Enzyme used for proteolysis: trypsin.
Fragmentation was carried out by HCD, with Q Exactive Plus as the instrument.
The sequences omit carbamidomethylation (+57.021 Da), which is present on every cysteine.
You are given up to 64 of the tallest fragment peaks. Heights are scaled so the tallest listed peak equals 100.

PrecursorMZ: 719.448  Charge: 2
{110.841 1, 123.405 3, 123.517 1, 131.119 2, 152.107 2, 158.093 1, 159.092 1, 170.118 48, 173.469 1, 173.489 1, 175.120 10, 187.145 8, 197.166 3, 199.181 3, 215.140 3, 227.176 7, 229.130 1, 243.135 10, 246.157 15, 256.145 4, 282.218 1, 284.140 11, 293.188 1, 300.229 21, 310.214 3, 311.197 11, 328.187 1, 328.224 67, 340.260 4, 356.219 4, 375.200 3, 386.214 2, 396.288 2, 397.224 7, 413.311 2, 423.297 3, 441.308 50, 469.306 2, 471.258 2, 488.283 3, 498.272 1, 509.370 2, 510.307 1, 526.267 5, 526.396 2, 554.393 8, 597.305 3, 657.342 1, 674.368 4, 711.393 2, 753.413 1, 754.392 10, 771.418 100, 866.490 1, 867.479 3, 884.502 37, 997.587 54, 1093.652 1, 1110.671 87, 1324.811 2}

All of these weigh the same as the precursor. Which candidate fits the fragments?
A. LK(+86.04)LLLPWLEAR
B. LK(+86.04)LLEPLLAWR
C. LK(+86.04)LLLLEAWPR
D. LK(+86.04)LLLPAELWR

A, which is LK(+86.04)LLLPWLEAR. Matched b and y ion counts: 14 for A, 8 for B, 10 for C and 11 for D.

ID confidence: fairly confident
Annotation: 158.093 = y1-NH3 | 159.092 = Imm-W | 175.120 = y1 | 199.181 = LL-CO internal | 215.140 = LE-CO internal | 227.176 = LL internal | 229.130 = y2-NH3 | 243.135 = LE internal | 246.157 = y2 | 256.145 = PW-CO internal | 284.140 = PW internal | 300.229 = a2 | 310.214 = b2-H2O | 311.197 = b2-NH3 | 328.224 = b2 | 340.260 = LLL internal | 375.200 = y3 | 386.214 = y6²⁺ | 397.224 = LPW internal | 413.311 = a3 | 423.297 = b3-H2O | 441.308 = b3 | 471.258 = y4-NH3 | 488.283 = y4 | 510.307 = LLPW internal | 526.267 = PWLE internal | 526.396 = a4 | 554.393 = b4 | 597.305 = PWLEA internal | 657.342 = y5-NH3 | 674.368 = y5 | 753.413 = y6-H2O | 754.392 = y6-NH3 | 771.418 = y6 | 866.490 = y7-H2O | 867.479 = y7-NH3 | 884.502 = y7 | 997.587 = y8 | 1093.652 = y9-NH3 | 1110.671 = y9 | 1324.811 = y10